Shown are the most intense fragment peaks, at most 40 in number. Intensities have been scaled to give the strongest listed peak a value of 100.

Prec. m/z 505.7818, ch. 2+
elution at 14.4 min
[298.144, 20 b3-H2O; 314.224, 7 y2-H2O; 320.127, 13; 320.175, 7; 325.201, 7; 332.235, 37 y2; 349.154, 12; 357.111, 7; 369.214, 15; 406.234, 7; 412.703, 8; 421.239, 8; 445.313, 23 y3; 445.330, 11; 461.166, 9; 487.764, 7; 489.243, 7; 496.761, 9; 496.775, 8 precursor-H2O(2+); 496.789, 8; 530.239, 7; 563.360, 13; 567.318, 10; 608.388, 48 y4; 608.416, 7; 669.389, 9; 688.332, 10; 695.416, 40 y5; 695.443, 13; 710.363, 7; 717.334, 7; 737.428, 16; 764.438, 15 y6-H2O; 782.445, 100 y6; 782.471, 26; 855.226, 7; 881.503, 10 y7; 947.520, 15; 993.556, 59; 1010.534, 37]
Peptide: EVSSYLK(+57.02)K
Estimated probability: 0.65
Alternative assignments: EVSSYLKK(+57.02), probability 0.10
The doubt is over which residue is modified.

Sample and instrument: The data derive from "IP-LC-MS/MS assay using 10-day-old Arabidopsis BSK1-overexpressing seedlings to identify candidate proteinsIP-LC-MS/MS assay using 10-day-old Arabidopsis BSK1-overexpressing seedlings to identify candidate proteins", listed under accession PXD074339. The sample originates from Arabidopsis thaliana. Conditions of this sample: material: seedlings; time: 10 days; extract: anti-GFP immunoprecipitation. The proteins were cleaved with trypsin. Precursors were fragmented using CID; instrument: timsTOF Pro.